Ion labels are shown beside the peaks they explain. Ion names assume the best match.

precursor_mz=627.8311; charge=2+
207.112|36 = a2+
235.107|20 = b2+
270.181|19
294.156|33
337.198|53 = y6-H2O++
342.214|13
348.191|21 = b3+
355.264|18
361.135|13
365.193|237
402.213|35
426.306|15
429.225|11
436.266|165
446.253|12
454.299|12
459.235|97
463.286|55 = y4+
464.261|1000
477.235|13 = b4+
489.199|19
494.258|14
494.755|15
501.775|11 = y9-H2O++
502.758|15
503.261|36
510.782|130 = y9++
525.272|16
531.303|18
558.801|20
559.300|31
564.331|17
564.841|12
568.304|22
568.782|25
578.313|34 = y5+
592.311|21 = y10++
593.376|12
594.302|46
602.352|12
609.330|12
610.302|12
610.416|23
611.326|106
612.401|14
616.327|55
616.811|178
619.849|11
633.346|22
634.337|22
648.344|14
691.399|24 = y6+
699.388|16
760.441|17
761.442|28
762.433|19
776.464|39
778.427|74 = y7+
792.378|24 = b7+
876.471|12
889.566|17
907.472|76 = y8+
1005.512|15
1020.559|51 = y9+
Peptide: AYLESIDTSKK, high, 99%
Theoretical neutral mass: 1253.6503 Da; Mass error: -2.1 ppm; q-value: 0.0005

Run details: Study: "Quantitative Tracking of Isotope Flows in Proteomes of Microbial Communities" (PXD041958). Conditions of this sample: organism: acid mine drainage microbial community; material: biofilm; time: time point 0; setting: laboratory bioreactor, 40 °C, aerobic. Digestion: trypsin. How were the spectra acquired? On LTQ Orbitrap Velos, using CID.